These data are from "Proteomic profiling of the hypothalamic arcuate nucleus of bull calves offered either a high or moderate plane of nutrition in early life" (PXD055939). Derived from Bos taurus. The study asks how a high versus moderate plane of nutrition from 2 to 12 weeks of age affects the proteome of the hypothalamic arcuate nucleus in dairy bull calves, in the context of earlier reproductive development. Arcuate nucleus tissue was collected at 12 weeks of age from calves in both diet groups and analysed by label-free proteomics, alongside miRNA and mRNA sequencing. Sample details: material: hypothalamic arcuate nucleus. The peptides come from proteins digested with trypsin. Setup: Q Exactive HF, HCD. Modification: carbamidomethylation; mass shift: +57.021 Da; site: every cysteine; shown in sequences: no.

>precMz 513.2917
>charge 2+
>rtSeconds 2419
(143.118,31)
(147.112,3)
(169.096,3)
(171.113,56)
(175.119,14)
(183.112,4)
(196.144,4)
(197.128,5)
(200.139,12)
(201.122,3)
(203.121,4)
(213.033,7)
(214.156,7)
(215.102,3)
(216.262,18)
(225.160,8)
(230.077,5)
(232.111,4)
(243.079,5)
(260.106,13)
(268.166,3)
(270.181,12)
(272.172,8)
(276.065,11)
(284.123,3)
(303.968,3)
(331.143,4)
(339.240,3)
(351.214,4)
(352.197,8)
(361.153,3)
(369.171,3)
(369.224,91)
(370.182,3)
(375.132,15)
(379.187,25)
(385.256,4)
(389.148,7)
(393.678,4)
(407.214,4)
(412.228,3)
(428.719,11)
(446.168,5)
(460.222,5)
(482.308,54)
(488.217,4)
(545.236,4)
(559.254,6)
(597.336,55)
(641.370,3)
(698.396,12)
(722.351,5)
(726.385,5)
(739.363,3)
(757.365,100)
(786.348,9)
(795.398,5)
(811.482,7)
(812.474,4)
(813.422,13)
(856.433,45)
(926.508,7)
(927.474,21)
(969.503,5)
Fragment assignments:
- 175.119: y1
- 385.256: y3
- 641.370: y5
- 698.396: y6
- 811.482: y7
- 926.508: y8
- 215.102: b2
Putative peptide: VDLGQQPLR
Reliability: 90%
Mods: none | Molecular formula: C44H76N14O14 | Precursor error: +2.2 ppm | Share of listed intensity explained: 6% | Bond coverage: 6 of 8 | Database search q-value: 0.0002 | Species: Bos taurus | Observed mass: 1024.569 Da | Order taken from the database: P7-L8